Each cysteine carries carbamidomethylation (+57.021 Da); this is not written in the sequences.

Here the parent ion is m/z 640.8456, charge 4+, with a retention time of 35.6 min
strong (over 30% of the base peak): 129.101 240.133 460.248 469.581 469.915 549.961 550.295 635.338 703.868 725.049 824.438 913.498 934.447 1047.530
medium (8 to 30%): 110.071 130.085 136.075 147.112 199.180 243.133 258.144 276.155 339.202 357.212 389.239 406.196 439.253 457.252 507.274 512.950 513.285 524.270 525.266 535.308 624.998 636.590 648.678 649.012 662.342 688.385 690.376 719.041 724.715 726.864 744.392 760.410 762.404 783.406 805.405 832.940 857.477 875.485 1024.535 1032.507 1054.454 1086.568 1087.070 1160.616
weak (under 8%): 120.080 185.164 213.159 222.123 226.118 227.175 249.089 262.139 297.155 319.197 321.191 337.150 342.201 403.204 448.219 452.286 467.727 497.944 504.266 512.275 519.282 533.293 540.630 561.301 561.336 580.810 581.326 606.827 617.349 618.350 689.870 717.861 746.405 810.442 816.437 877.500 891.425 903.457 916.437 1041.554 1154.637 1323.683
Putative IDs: {"RRPAAPIDTSFGHLQPQALDIEK": "99%"}
Chemical formula: C113H182N34O34 | Mass error: -1.0 ppm | Matched intensity: 66% | Bond coverage: 14 of 22 | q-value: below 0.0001
Labelled peaks: 635.338 -> b12++ | 913.498 -> y8 | 550.295 -> b15+++ isotope | 469.915 -> b13+++ isotope | 824.438 -> b15++ | 703.868 -> b13++ | 469.581 -> b13+++ | 549.961 -> b15+++ | 129.101 -> y1-H2O | 725.049 -> b20+++ isotope | 240.133 -> internal-PAA | 439.253 -> b8++ | 110.071 -> Imm-H | 147.112 -> y1 | 1087.070 -> b20++ isotope | 783.406 -> y14-NH3++ | 525.266 -> internal-PQALD | 724.715 -> b20+++ | 457.252 -> y8++ | 636.590 -> precursor-NH3++++ | 760.410 -> b14++ | 649.012 -> b18+++ isotope | 1086.568 -> b20++ | 507.274 -> b14+++ | 258.144 -> y2-H2O | 130.085 -> y1-NH3 | 1024.535 -> y9-NH3 | 624.998 -> b17+++ | 688.385 -> y6 | 389.239 -> y3 | 762.404 -> b21+++ | 339.202 -> internal-LQP | 276.155 -> y2 | 648.678 -> b18+++ | 243.133 -> internal-IE | 535.308 -> b5-NH3 | 226.118 -> internal-QP | 816.437 -> y7 | 504.266 -> y4 | 606.827 -> b11++ | 297.155 -> internal-PQA | 877.500 -> b8 | 120.080 -> Imm-F | 342.201 -> internal-LDI | 533.293 -> b10++ | 1154.637 -> y10 | 512.275 -> y9-H2O++ | 1041.554 -> y9 | 617.349 -> y5
Probably mixed in: EKVIEYLLEDENKTAK [z=3] - 319.197 -> y3 | 357.212 -> b3 | 561.336 -> y5 | 690.376 -> y6 | 805.405 -> y7 | 875.485 -> b7 | 934.447 -> y8 | 1047.530 -> y9 | 1160.616 -> y10 | 1323.683 -> y11

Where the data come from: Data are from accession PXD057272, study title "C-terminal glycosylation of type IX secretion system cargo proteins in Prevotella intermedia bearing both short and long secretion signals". The sample was taken from Prevotella intermedia ATCC 25611 = DSM 20706. Digestion of the proteins employed trypsin. What were the spectra measured on? Orbitrap Fusion Lumos.